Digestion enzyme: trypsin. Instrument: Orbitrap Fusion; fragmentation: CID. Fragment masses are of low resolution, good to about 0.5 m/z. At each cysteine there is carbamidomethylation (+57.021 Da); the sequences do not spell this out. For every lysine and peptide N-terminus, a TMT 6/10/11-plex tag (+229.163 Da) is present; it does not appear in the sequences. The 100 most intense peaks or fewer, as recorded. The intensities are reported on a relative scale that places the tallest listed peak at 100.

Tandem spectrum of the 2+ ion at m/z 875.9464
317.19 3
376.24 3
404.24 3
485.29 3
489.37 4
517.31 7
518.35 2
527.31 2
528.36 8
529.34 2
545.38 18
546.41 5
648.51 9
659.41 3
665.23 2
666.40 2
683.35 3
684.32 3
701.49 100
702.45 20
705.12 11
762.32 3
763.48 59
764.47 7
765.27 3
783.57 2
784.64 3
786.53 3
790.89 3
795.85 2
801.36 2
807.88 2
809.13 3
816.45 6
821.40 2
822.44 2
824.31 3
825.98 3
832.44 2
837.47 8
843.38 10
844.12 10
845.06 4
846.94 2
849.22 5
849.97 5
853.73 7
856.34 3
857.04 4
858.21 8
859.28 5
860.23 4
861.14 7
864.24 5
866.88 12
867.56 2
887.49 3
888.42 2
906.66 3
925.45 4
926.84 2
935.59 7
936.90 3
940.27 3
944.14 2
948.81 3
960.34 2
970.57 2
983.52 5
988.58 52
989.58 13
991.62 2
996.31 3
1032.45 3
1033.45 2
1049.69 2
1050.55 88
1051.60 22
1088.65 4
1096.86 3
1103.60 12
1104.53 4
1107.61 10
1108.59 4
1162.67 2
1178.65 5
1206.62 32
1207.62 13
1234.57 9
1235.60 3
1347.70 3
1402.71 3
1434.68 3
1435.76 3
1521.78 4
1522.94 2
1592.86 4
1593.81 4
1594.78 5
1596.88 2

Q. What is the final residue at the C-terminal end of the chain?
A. It is arginine (R).

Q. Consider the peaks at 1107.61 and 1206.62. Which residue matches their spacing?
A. The residue mass of valine (V) is 99.07, which matches the gap of 99.01.

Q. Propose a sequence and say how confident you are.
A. SSLMDTADGVPVSSR (prob. 0.99)

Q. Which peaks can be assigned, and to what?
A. [(701.49, "y7"), (1050.55, "b8"), (763.48, "b5"), (988.58, "y10"), (1206.62, "b10"), (1051.60, "b8 13C"), (702.45, "y7 13C"), (545.38, "y5"), (989.58, "y10 13C"), (1207.62, "b10 13C"), (1103.60, "y11"), (866.88, "prec-H2O++"), (1107.61, "b9"), (648.51, "b4"), (1234.57, "y12"), (528.36, "y5-NH3"), (517.31, "b3"), (764.47, "b5 13C"), (935.59, "b7"), (816.45, "y8"), (1178.65, "a10"), (546.41, "y5 13C"), (1108.59, "b9 13C"), (1104.53, "y11 13C"), (489.37, "a3"), (404.24, "b2"), (887.49, "y9"), (1434.68, "y14"), (376.24, "a2"), (1235.60, "y12 13C"), (317.19, "b1"), (1347.70, "y13"), (1402.71, "b12"), (1435.76, "y14 13C"), (888.42, "y9 13C"), (529.34, "y5-NH3 13C"), (518.35, "b3 13C"), (970.57, "y10-H2O")]